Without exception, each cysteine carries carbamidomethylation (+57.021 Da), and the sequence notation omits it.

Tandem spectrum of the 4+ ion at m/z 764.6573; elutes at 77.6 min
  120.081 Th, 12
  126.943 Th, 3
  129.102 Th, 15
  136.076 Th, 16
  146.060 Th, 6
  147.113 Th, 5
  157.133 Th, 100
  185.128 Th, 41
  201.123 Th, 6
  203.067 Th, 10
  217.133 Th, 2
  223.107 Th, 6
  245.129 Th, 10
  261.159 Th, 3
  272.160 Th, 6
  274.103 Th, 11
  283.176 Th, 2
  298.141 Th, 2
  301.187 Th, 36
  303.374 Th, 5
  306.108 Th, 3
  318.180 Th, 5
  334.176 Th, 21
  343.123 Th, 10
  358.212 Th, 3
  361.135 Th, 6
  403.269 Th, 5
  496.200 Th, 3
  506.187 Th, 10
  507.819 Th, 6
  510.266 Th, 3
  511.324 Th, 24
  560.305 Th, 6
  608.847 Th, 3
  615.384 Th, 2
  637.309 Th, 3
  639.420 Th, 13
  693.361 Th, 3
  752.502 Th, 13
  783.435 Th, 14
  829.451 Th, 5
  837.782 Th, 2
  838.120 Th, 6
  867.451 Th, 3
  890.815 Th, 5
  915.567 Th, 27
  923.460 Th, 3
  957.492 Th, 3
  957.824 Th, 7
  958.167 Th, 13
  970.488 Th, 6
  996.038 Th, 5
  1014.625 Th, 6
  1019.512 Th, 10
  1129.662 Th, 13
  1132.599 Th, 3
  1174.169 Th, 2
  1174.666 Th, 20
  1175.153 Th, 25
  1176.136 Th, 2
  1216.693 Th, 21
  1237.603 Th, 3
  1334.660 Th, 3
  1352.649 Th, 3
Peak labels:
120.081  F immonium
129.102  y1-H2O
136.076  Y immonium
147.113  y1
157.133  a2
185.128  b2
201.123  int LS
203.067  int SD
217.133  int PF-CO
245.129  int PF
261.159  int FI
272.160  b3
274.103  int SDA
283.176  y3-H2O
301.187  y3
306.108  int DW[+3.9949]
358.212  int PFI
361.135  int SDAS
507.819  y9(2+)
511.324  y5
608.847  y11(2+)
639.420  y6
752.502  y7
783.435  y20(3+)
837.782  y21(3+)
838.120  y21(3+) iso1
915.567  y8
957.824  y25(3+)
958.167  y25(3+) iso1
996.038  y17(2+)
1014.625  y9
1129.662  y10
1216.693  y11
Possible identities:
1. ALSDASYPFIKDIDW[+3.9949]LSDVYLKPLPGK (prob. 0.80)
2. none of these (prob. 0.20)
Observed mass: 3054.600 Da

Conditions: The sample was digested using trypsin. Fragmentation mode: HCD.